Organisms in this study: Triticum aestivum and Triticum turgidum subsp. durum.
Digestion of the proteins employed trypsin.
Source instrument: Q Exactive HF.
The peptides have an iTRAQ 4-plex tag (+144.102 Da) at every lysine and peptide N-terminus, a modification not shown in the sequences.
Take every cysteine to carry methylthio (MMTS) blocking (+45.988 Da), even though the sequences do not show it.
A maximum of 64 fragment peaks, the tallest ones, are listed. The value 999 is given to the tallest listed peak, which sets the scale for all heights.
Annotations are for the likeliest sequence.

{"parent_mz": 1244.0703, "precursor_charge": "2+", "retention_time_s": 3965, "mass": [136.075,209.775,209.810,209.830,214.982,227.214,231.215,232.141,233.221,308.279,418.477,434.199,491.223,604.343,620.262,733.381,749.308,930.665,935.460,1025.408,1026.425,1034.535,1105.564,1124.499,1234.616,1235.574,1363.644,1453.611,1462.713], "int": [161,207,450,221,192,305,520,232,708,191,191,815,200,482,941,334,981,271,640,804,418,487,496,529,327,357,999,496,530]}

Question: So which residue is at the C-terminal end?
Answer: Arginine, written R.

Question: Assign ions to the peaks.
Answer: y5 604.343; y6 733.381; y8 935.460; y9 1034.535; y10 1105.564; y11 1234.616; y12 1363.644; y13 1462.713; b1 232.141; b3 434.199; b4 491.223; b5 620.262; b6 749.308; b8 1025.408; b9 1124.499; b12 1453.611; parent-NH3++ 1235.574

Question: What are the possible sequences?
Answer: SSDGEEFEVEEAVAMESQTIR, probability 0.99

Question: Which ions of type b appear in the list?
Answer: b1, b3, b4, b5, b6, b8, b9 and b12.